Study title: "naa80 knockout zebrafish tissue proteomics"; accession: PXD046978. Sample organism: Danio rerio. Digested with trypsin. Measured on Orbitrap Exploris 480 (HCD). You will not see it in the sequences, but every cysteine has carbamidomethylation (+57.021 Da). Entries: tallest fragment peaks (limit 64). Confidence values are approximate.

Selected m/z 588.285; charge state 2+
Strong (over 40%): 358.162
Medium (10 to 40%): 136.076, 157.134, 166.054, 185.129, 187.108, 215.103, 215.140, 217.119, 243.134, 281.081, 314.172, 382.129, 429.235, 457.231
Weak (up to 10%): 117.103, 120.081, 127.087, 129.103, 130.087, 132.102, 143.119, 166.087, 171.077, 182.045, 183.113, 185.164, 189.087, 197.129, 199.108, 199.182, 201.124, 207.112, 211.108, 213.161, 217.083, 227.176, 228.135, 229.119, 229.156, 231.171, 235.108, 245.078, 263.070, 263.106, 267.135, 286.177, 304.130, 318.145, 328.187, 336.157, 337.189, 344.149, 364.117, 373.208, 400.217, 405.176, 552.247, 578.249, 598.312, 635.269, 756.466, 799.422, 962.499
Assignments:
y1: 166.054
b2: 185.129
a2: 157.134
b3: 314.172
y3: 382.129
y2: 281.081
y6: 635.269
y2-CH4SO: 217.083
y5: 578.249
y3-H2O: 364.117
a3: 286.177
y2-H2O: 263.070
First choice: ALEVQGPVTDM(ox), 0.99
PTMs: oxidation on M11; Theoretical neutral mass: 1174.5540 Da; Explained intensity: 22%; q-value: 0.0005; Protein match: WD repeat domain 1 (wdr1, Q7ZVQ3); Position in protein: 485-495; Cleavage: one end was not made by the enzyme